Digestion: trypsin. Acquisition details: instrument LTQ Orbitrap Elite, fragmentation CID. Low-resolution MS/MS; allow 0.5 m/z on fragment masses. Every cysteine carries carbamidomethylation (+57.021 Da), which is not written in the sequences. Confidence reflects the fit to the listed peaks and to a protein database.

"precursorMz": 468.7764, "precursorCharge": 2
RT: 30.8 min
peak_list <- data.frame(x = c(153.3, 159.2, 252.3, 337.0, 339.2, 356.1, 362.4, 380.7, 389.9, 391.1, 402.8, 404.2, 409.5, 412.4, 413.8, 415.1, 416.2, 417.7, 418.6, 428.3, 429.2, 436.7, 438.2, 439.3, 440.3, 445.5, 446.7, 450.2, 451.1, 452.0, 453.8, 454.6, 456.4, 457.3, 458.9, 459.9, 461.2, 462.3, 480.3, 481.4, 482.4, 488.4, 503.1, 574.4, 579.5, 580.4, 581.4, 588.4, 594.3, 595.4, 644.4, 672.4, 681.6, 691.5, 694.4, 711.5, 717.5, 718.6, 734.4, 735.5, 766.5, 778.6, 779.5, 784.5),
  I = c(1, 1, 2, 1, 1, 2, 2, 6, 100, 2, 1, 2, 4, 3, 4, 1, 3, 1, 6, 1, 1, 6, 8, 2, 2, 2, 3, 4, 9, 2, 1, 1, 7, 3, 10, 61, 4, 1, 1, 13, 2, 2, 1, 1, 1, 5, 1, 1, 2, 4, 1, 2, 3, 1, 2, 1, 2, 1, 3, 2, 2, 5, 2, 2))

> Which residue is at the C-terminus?
K, that is, lysine.

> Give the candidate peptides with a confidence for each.
TGPTVTQVK[Label:13C(6)]
Probability correct: 99%
Close rivals: -

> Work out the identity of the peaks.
{"389.9": "y7^2", "438.2": "b5-H2O", "439.3": "b5-H2O+i", "456.4": "b5", "459.9": "p-H2O^2", "481.4": "y4", "482.4": "y4+i", "580.4": "y5", "581.4": "y5+i", "681.6": "y6", "778.6": "y7", "779.5": "y7+i", "784.5": "b8"}

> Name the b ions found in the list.
b5 and b8.

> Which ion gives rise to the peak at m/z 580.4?
The ion y5 accounts for m/z 580.4: the last 5 residues (VTQVK), charge 1+.

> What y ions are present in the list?
y4, y5, y6 and y7.